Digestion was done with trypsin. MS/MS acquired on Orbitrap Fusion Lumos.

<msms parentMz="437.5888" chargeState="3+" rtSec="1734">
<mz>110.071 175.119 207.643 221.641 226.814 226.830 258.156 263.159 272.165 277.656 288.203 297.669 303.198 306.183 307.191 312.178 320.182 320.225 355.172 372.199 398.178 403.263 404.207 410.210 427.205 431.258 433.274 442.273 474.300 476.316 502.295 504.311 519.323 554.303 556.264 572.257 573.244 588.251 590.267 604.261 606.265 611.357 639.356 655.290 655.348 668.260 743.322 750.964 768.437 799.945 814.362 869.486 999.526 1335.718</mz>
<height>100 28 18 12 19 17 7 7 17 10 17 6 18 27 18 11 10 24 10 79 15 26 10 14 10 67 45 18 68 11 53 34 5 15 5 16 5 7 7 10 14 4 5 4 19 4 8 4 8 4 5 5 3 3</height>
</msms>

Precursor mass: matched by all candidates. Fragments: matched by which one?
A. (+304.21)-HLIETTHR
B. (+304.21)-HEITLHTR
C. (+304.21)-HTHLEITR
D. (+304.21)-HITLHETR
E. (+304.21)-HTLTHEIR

Pick E, (+304.21)-HTLTHEIR.

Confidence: very high
Fragment assignments: 175.119 is y1, 288.203 is y2, 554.303 is y4, 277.656 is y4²⁺, 655.348 is y5, 768.437 is y6, 869.486 is y7, 442.273 is b1, 221.641 is b1²⁺, 272.165 is b2²⁺, 263.159 is b2-H2O²⁺, 110.071 is imm(H)